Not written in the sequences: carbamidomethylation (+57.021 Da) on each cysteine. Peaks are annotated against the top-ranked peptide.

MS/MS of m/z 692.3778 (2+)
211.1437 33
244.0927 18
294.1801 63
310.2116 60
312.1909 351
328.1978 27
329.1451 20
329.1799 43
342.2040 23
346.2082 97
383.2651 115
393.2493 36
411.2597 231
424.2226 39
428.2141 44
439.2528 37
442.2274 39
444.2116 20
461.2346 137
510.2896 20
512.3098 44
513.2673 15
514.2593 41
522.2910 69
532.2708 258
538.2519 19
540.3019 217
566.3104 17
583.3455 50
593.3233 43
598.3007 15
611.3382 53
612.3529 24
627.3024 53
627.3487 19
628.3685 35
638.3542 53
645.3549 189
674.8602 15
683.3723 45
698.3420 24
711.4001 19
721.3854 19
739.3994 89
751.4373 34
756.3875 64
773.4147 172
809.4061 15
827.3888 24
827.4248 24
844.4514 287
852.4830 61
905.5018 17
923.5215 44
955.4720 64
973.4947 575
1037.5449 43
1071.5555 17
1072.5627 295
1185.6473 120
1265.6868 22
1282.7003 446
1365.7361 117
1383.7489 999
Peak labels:
211.1437 → PL internal
244.0927 → DQ internal
294.1801 → b3-H2O+
310.2116 → PLV internal
312.1909 → b3+
328.1978 → y3-H2O+
329.1451 → EAQ internal
329.1799 → y3-NH3+
342.2040 → LVE internal
346.2082 → y3+
383.2651 → a4+
393.2493 → b4-H2O+
411.2597 → b4+
428.2141 → VEAQ internal
439.2528 → PLVE internal
442.2274 → EAQI internal
444.2116 → y4-NH3+
461.2346 → y4+
510.2896 → PLVEA internal
512.3098 → a5+
514.2593 → y5-H2O+
522.2910 → b5-H2O+
532.2708 → y5+
540.3019 → b5+
583.3455 → a6+
593.3233 → y11++
611.3382 → b6+
627.3487 → y6-H2O+
638.3542 → PLVEAQ internal
645.3549 → y6+
683.3723 → precursor-H2O++
711.4001 → a7+
721.3854 → b7-H2O+
739.3994 → b7+
756.3875 → y7-NH3+
773.4147 → y7+
827.4248 → y8-NH3+
844.4514 → y8+
852.4830 → b8+
905.5018 → b9-H2O+
923.5215 → b9+
973.4947 → y9+
1072.5627 → y10+
1185.6473 → y11+
1282.7003 → y12+
1383.7489 → precursor+
Proposed peptide: TPLVEAQIADQAK, very high, 99%
Formula: C60H102N16O21
Precursor mass error: +0.4 ppm
Intensity explained: 91%
Bonds covered: 10 of 12
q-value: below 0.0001
From protein: D-xylose 1-dehydrogenase (CCNA_03495, A0A0H3CDF4)
Residues: 195-207
Precursor neutral mass: 1382.741 Da
Order not shown by the fragments: Q11-K13

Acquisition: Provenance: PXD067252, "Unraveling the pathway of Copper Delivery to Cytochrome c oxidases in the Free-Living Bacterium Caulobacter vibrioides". Sample from Caulobacter vibrioides NA1000. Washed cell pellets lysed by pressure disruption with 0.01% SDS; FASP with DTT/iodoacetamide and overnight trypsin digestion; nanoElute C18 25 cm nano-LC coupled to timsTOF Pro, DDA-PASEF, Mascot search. Sample details: strain: NA1000; material: whole cells. Protein cleavage by trypsin. The spectra were recorded on timsTOF Pro.